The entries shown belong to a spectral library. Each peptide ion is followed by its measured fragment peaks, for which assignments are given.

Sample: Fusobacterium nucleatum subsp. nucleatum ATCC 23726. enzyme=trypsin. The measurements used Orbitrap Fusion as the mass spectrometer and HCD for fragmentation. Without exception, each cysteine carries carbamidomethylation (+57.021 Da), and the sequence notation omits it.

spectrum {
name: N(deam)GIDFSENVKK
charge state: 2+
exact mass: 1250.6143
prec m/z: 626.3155
#m/z (Th)  INTENSITY  assignment
120.08  21.1  F immonium
129.10  61.4  y1-H2O+
130.09  23.2  y1-NH3+
136.08  24.5
138.06  17.5
143.12  18.2
147.11  38.9  y1+
149.17  13.0
173.06  14.1  b2+
175.12  33.2
201.12  91.4  int(ID-CO)
209.14  20.0
215.14  14.3
219.09  14.3
229.12  42.1  int(ID)
235.11  18.6  int(FS)
237.10  27.8
237.14  13.2
240.13  28.1
244.09  13.0  int(EN)
258.15  30.9  a3+
275.21  36.5  y2+
286.14  23.0  b3+
300.16  15.2
331.13  24.3  int(SEN)
348.17  19.3
374.28  12.4  y3+
401.17  19.3  b4+
425.22  12.5
488.32  19.5  y4+
553.27  15.9
617.36  13.3  y5+
692.29  14.8
704.40  63.3  y6+
716.34  16.2
803.37  48.8
851.46  58.8  y7+
886.41  17.1
957.44  26.2
966.49  100.0  y8+
}
Confidence in the match: confident

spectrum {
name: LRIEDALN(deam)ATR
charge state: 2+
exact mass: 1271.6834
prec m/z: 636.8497
#m/z (Th)  INTENSITY  assignment
120.08  11.3
129.10  40.8
130.09  24.3
133.04  33.0
136.08  11.4
143.12  25.2
147.11  48.0
171.11  10.7
173.45  23.2
175.12  31.0  y1+
197.13  10.3
201.12  19.4
209.10  10.6
215.14  19.9
226.12  18.0
244.13  16.2
249.12  26.1
253.17  42.1  b2-NH3+
259.14  14.7  y2-NH3+
260.20  14.9
261.16  55.6
277.12  36.9
347.20  100.0  y3+
360.22  23.0
462.23  29.6  y4+
535.31  17.9
618.32  13.5
627.35  59.6  b5+
646.35  31.4  y6+
650.34  20.4
698.38  15.9  b6+
761.38  13.5  y7+
783.47  10.7  a7+
811.47  14.2  b7+
829.48  10.8
890.42  11.9  y8+
926.50  66.5  b8+
941.46  13.2
997.53  10.2  b9+
1003.51  20.7  y9+
}
Confidence in the match: confident

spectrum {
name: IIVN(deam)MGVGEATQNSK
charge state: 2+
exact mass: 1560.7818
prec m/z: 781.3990
#m/z (Th)  INTENSITY  assignment
147.11  7.1  y1+
185.17  5.3
199.18  100.0  a2+
207.11  8.7
215.10  11.5  int(VN(deam))
219.08  6.9  int(N(deam)M-CO)
227.18  76.1  b2+
234.15  7.2  y2+
235.11  8.4
247.08  8.2  int(N(deam)M)
250.12  6.1
265.19  5.8
270.15  5.3
278.15  6.7
304.10  19.4  int(N(deam)MG)
342.20  11.4
348.19  21.3  y3+
360.16  7.8
375.17  12.8
385.16  5.5
403.17  13.0  int(VN(deam)MG)
441.22  8.2
458.24  7.6  y4-H2O+
459.22  12.4  y4-NH3+
474.24  6.2
476.25  12.5  y4+
516.25  5.5
577.30  27.2  y5+
648.33  27.5  y6+
777.38  8.8  y7+
816.39  6.9  y8-H2O+
817.37  7.7  y8-NH3+
834.40  78.5  y8+
933.47  13.9  y9+
973.46  7.0  y10-NH3+
990.49  55.9  y10+
1121.53  18.8  y11+
1219.53  6.6  y12-NH3+
1236.56  30.2  y12+
1335.62  12.7  y13+
}
Confidence in the match: confident